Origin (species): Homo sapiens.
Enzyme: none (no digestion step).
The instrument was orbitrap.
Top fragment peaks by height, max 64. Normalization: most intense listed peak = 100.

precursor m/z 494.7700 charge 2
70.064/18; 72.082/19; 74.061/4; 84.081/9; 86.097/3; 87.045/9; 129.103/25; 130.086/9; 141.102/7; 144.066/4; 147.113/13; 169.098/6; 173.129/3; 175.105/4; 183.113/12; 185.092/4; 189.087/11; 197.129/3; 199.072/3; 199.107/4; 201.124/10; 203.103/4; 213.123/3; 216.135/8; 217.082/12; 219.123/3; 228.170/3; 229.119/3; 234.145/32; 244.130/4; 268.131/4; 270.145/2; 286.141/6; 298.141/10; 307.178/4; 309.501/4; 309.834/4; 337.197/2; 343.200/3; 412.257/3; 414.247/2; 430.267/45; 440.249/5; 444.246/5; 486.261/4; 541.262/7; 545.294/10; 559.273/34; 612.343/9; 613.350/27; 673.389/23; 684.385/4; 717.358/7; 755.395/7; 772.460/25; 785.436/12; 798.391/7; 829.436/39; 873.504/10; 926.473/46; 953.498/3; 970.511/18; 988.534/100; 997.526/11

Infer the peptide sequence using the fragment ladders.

Charge 2+ and m/z 494.7700 put the neutral mass of the precursor at 987.525 Da.

The y-ion series, read from the C-terminus, with a start of 19.018 (water plus a proton):
y1 147.113: +128.095 = K
y2 234.145: +87.032 = S
y4 430.267: +196.122 = tentatively P + V, order unknown
y5 545.294: +115.027 = D
y6 673.389: +128.095 = K
y7 772.460: +99.071 = V
y8 873.504: +101.044 = T
Last y ion to MH+: 115.03 = D

b ladder, read from the N-terminal end, beginning with a proton (1.007):
b2 217.082: +216.075 = tentatively C + L/I, or D + T, or E + S, order unknown
b4 444.246: +227.164 = tentatively K + V, order unknown
b5 559.273: +115.027 = D
b7 755.395: +196.122 = tentatively P + V, order unknown
From: last b ion; to: whole peptide (MH+ - H2O); difference: 215.13 = tentatively K + S, order unknown

Combined: DTVKD[196.122]SK. These steps give only the mass of each gap.

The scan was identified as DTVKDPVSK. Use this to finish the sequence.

196.122: PV, 196.121 by calculation
Its calculated mass is 987.524 Da, and the precursor gives 987.525.

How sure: near certain
Peak annotations:
Imm-P 70.064
Imm-V 72.082
Imm-T 74.061
Imm-K-NH3 84.081
y1-H2O+ 129.103
y1-NH3+ 130.086
y1+ 147.113
int TV-CO 173.129
int TV-H2O 183.113
a2+ 189.087
int PV 197.129
b2-H2O+ 199.072
int TV 201.124
y2-H2O+ 216.135
b2+ 217.082
int VK 228.170
y2+ 234.145
int KD 244.130
b3-H2O+ 298.141
y6++ 337.197
int VKD 343.200
y4-H2O+ 412.257
y4+ 430.267
int VKDP 440.249
b4+ 444.246
p-NH3++ 486.261
b5-H2O+ 541.262
y5+ 545.294
b5+ 559.273
y6+ 673.389
b7+ 755.395
y7+ 772.460
y8+ 873.504
p+ 988.534